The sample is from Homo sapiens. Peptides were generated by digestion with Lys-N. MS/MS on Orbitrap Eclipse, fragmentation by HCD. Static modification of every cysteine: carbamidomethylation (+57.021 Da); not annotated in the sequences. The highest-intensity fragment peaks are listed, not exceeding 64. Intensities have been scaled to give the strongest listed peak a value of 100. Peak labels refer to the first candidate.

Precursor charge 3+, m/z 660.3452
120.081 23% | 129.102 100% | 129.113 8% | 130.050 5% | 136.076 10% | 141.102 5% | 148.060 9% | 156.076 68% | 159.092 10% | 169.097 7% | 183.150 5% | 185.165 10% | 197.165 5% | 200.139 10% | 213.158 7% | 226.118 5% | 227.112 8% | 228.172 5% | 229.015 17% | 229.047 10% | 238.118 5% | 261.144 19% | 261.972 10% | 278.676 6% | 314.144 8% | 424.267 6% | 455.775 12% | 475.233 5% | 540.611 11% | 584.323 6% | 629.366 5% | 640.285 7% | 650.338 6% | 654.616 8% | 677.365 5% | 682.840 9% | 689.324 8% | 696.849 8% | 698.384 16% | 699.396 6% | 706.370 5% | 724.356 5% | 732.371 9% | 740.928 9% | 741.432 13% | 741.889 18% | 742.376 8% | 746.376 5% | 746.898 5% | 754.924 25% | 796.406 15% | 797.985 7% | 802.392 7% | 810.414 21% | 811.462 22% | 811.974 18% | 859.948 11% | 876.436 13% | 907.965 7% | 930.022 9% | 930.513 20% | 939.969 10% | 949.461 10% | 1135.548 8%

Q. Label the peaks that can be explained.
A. 148.060 (y_1 +E), 261.144 (y_2 +L), 949.461 (y_7), 475.233 (y_7²⁺), 1135.548 (y_9 +SV), 876.436 (y_15²⁺), 228.172 (b_2 +KV), 584.323 (b_11²⁺), 677.365 (b_12²⁺ +W), 741.889 (b_13²⁺ +E), 810.414 (b_14²⁺ +H), 859.948 (b_15²⁺ +V), 130.050 (y_1-H2O), 907.965 (b_16-NH3²⁺), 159.092 (immonium W)

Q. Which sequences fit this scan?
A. KVLSSSEISVHWEHVLE (secure)

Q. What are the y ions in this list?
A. y1, y2, y7, y9 and y15.

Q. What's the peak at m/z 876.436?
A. The identity of the m/z 876.436 peak is y_15²⁺: the last 15 residues (LSSSEISVHWEHVLE), charge 2+.

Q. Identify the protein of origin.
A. Contactin-1 (CNTN1, Q12860), residues 818 to 834.

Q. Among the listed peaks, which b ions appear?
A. b2, b11, b12, b13, b14 and b15.